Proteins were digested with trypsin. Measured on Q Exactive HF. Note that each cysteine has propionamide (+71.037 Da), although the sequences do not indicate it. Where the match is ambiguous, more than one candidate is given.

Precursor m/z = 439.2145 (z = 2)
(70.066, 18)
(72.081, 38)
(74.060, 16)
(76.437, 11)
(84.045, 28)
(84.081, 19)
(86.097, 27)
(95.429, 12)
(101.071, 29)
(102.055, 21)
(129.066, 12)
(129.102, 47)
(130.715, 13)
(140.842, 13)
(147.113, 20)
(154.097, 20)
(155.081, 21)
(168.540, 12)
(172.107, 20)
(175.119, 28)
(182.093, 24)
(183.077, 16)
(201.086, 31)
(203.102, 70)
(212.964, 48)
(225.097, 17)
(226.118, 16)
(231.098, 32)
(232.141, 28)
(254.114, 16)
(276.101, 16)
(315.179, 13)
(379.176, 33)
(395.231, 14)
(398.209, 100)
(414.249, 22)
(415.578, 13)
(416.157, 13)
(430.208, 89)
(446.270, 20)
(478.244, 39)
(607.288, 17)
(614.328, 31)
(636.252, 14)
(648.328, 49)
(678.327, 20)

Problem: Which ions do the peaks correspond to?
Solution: {"imm V": 72.081, "imm E-H2O": 84.045, "a1": 101.071, "imm E": 102.055, "a2": 172.107, "y1": 175.119, "b2-H2O": 182.093, "b2-NH3": 183.077, "y2": 232.141, "b3-NH3": 254.114, "y3-CH4SO": 315.179, "y3": 379.176, "y4-CH4SO": 414.249, "precursor-H2O^2": 430.208, "y4": 478.244, "y5": 607.288, "y6-CH4SO": 614.328, "y6": 678.327}

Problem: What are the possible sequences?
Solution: QAAEVM(ox)GR
Probability correct: 0.99

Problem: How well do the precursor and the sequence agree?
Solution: Taking 439.2135 as the calculated m/z, the error equals +2.4 ppm.

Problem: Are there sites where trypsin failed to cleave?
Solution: The peptide contains none.

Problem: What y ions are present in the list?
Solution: y1, y2, y3, y4, y5 and y6.

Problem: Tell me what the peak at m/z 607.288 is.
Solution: The ion at m/z 607.288 is y5, corresponding to the last 5 residues (EVMGR), charge 1+.